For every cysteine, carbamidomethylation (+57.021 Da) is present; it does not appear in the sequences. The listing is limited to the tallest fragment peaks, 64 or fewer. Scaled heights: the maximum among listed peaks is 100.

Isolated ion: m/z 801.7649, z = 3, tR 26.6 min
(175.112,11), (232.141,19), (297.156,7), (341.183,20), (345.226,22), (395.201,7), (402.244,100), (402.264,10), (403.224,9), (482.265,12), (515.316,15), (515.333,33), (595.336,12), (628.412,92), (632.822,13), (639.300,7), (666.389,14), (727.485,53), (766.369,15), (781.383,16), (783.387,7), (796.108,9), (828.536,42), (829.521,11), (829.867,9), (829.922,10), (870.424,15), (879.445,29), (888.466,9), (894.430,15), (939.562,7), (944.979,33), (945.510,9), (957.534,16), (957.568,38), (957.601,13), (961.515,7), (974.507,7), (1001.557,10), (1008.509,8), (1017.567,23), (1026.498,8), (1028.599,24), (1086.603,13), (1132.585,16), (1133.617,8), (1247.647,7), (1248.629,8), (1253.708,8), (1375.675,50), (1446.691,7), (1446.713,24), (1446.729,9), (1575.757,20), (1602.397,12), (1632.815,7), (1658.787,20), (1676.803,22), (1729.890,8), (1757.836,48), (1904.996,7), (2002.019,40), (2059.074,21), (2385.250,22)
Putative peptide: DGPVLLAHTLDDQAETVLLGLGR - 99%
Modified residues: none
Matched intensity: 73%
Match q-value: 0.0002
Neutral mass: 2402.273 Da
Stretches of unproven order: D1-L5, H8-L10
Peak assignments: 402.244: y4, 628.412: y6, 727.485: y7, 1375.675: b13, 1757.836: b17-18, 828.536: y8, 2002.019: b19, 957.568: y9, 515.333: y5, 944.979: b18^2, 879.445: b17-18^2, 1028.599: y10, 1017.567: b10, 345.226: y3, 1676.803: b16, 2059.074: b20, 1575.757: b15, 1658.787: b16-18, 232.141: y2, 1132.585: b11, 666.389: b7, 1086.603: b21^2, 482.265: b5, 595.336: b6, 175.112: y1, 829.922: b16-18^2, 1001.557: b19^2, 796.108: prec-17^3, 888.466: b17^2, 1446.729: b14, 1253.708: y12-18, 939.562: y9-18, 1904.996: y18-17, 961.515: y18^2, 1247.647: b12

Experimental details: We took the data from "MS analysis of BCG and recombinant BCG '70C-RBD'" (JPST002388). Sample conditions: organism: Mycobacterium bovis BCG; medium: Sauton medium; extract: SDS-PAGE gel band, in-gel trypsin digest. Proteolytic enzyme: trypsin. Data were collected on TripleTOF 5600.